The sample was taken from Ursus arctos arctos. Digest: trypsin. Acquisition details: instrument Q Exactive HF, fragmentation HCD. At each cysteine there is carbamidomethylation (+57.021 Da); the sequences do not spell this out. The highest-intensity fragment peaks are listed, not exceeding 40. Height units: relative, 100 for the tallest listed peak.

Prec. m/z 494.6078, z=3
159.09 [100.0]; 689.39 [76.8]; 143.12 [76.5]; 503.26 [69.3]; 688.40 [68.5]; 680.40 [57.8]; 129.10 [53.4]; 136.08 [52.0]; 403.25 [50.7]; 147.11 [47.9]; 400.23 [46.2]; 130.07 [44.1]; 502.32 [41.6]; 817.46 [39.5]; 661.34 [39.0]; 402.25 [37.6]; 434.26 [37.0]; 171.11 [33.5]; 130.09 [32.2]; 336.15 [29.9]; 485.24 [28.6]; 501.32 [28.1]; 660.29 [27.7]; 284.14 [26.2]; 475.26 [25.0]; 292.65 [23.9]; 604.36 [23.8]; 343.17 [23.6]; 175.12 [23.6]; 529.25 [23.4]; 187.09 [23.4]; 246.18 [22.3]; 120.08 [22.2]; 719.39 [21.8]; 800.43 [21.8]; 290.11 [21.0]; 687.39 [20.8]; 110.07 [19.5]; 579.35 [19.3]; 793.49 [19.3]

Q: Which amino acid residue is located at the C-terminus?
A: Lysine, written K.

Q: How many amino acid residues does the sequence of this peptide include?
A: The peptide has 13 residues.

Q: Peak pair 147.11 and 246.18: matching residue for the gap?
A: The step is 99.07; valine (V) has residue mass 99.07 and matches it.

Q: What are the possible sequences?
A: RASSTWLTAYVVK
Chance of being right: 0.99

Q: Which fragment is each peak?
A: 129.10 y(1)-H2O, 130.09 y(1)-NH3, 136.08 immonium Y, 147.11 y(1), 159.09 immonium W, 246.18 y(2), 336.15 int. TAY, 475.26 a(5), 485.24 b(5)-H2O, 503.26 b(5), 579.35 y(5), 680.40 y(6), 793.49 y(7)
Probably co-isolated: ARDWMTDGISSLK (3+), giving 343.17 b(3), 434.26 y(4), 529.25 b(4), 604.36 y(6), 660.29 b(5), 719.39 y(7)